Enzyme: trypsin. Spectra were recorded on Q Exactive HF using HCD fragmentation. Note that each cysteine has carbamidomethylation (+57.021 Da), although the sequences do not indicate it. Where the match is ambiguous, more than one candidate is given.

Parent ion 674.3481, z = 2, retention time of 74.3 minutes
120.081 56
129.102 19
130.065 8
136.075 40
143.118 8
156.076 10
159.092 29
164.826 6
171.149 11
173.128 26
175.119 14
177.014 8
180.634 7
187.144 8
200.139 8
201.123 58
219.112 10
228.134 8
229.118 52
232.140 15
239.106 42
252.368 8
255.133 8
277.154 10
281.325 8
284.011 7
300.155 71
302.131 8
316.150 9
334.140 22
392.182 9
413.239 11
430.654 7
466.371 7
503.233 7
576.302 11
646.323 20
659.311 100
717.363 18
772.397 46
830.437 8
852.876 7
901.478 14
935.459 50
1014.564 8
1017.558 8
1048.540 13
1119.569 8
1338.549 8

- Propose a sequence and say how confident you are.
  DLALYLPSQDGR
Estimated confidence: 0.99
Close rivals: none in contention

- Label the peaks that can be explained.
  136.075 immonium Y, 175.119 y1, 201.123 a2, 229.118 b2, 232.140 y2, 277.154 int LY, 300.155 b3, 413.239 b4, 576.302 b5, 659.311 y6, 772.397 y7, 935.459 y8, 1048.540 y9, 1119.569 y10